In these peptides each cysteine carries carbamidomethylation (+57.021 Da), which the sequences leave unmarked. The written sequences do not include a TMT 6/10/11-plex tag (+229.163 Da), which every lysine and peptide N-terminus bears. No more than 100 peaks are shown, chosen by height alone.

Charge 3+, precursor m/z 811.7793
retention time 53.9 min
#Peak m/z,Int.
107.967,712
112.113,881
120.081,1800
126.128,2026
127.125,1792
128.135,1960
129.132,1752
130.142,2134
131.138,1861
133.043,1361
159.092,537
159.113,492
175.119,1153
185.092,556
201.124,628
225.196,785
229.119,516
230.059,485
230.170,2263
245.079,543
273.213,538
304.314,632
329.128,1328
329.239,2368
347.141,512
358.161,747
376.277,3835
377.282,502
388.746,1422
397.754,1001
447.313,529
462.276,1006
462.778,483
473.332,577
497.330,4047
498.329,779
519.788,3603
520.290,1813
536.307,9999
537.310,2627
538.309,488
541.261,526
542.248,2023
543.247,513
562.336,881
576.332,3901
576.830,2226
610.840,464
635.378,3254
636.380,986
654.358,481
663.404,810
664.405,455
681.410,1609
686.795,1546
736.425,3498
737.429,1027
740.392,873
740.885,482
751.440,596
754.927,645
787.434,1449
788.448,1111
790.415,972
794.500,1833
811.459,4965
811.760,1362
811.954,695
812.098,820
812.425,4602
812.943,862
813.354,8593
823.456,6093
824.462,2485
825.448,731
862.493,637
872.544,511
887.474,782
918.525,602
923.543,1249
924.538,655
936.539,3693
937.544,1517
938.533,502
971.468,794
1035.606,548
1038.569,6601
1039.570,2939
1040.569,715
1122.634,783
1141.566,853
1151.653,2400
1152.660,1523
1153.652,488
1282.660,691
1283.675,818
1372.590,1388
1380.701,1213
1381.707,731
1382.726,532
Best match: VPAPSIEDICSVLSTVCK
Assignment confidence: 0.99
Modifications: only the fixed ones
Calculated mass: 2432.3061 Da
Precursor error: +4.1 ppm
Explained intensity: 59%
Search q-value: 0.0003
Neutral mass: 2432.316 Da
Peak labels:
ion	m/z
y1	376.277
y2	536.307
y3	635.378
y4	736.425
y5	823.456
y6	936.539
y7	1035.606
y8	1122.634
b1	329.239
b3	497.330
b5	681.410
b6	794.500
b7	923.543
b8	1038.569
b9	1151.653
y6-H2O	918.525
b5-H2O	663.404
b11-H2O	1380.701
int(PS)	185.092
int(SI)	201.124
int(DI)	229.119
int(ED)	245.079
int(CSV-H2O)	329.128
int(CSV)	347.141
int(IED)	358.161
int(PSIED)	542.248
imm(C(cam))	133.043
tag ion	230.170
reporter	126.128
reporter	127.125
reporter	128.135
reporter	129.132
reporter	130.142
reporter	131.138
y1 isotope	377.282
b3 isotope	498.329
y2 isotope	537.310
y2 2nd isotope	538.309
int(PSIED) isotope	543.247
y3 isotope	636.380
b5-H2O isotope	664.405
y4 isotope	737.429
y5 isotope	824.462
y6 isotope	937.544
b8 isotope	1039.570
b8 2nd isotope	1040.569
b9 isotope	1152.660
b11-H2O isotope	1381.707

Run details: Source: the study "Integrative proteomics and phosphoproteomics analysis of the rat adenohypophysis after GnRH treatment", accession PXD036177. Source species: Rattus norvegicus. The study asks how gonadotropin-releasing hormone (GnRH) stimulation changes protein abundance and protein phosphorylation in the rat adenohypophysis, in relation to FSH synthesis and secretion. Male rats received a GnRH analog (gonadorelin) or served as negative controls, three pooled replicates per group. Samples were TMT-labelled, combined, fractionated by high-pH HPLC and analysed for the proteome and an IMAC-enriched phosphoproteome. Conditions of this sample: material: adenohypophysis; multiplexed conditions: negative control and GnRH (gonadorelin) treated. enzyme=trypsin. The peptide ions were fragmented by HCD; the mass spectrometer was Q Exactive HF.